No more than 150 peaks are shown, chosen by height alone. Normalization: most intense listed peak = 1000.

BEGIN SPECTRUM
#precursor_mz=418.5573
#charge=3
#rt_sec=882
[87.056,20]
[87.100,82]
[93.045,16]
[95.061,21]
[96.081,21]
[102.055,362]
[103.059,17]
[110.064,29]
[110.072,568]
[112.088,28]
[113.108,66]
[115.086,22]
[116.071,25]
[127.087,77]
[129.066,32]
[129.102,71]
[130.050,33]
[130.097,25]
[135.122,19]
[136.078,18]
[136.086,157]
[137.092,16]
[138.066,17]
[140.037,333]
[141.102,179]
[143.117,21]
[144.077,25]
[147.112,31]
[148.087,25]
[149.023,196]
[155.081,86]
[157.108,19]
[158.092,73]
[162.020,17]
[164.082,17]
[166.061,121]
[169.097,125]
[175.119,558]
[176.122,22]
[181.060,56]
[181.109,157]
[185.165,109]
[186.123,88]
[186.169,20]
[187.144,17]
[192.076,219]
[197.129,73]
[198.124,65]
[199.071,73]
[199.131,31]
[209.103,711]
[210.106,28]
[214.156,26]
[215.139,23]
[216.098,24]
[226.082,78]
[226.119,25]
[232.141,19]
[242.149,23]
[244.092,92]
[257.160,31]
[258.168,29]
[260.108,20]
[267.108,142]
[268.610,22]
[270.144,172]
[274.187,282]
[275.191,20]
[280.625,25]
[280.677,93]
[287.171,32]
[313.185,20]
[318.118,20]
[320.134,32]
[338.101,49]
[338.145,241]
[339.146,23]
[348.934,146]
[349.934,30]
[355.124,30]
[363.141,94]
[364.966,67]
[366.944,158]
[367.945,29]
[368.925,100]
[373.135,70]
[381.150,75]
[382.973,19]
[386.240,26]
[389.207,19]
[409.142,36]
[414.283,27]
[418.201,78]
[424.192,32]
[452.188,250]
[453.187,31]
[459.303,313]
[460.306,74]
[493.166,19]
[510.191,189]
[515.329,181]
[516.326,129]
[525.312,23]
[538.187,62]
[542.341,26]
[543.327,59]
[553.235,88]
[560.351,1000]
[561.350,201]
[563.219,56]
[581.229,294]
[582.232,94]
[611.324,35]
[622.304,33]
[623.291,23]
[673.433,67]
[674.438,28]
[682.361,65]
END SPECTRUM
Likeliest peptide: AHENEITK(cam)VR
Confidence in the match: fairly high
PTMs: carbamidomethylation on K8
Theoretical neutral mass: 1252.6524 Da
Precursor mass error: -1.9 ppm
Share of listed intensity explained: 61%
From protein: Decorin (DCN, P07585)
Protein positions: 157-166
Protein's organism: Homo sapiens
Observed mass: 1252.650 Da
Peak labels: y(1) +R 175.119; y(2) +V 274.187; y(3) +K(cam) 459.303; y(4) +T 560.351; y(4) 2+ 280.677; y(5) +I 673.433; b(2) +AH 209.103; b(3) +E 338.145; b(4) +N 452.188; b(5) +E 581.229; y(1)-H2O 157.108; y(1)-NH3 158.092; y(2)-NH3 257.160; y(4)-H2O 542.341; y(4)-NH3 543.327; b(3)-H2O 320.134; b(5)-H2O 563.219; a(2) 181.109; a(4) 424.192; a(5) 553.235; internal IT-CO 187.144; internal IT-H2O 197.129; internal IT 215.139; internal EN-CO 216.098; internal EN-H2O 226.082; internal EN 244.092; internal HE 267.108; internal TK(cam) 287.171; internal ENE-H2O 355.124; internal HEN-H2O 363.141; internal ENE 373.135; internal HEN 381.150; internal TK(cam)V 386.240; internal HENE 510.191; immonium N 87.056; immonium E 102.055; immonium H 110.072; immonium R-NH3 112.088; immonium E isotope 103.059; y(1) isotope 176.122; b(2) isotope 210.106; y(2) isotope 275.191; b(3) isotope 339.146; b(4) isotope 453.187; y(3) isotope 460.306; y(4) isotope 561.350; b(5) isotope 582.232; y(5) isotope 674.438

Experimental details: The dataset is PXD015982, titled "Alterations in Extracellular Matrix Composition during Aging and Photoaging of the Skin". Organism(s): Homo sapiens. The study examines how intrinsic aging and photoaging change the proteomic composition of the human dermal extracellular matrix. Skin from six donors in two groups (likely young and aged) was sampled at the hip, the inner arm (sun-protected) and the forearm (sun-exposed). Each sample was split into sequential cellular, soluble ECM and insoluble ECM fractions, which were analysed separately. The sample: material: skin, inner arm (sun-protected). The proteins underwent trypsin digestion. Spectrometer: LTQ Orbitrap Velos.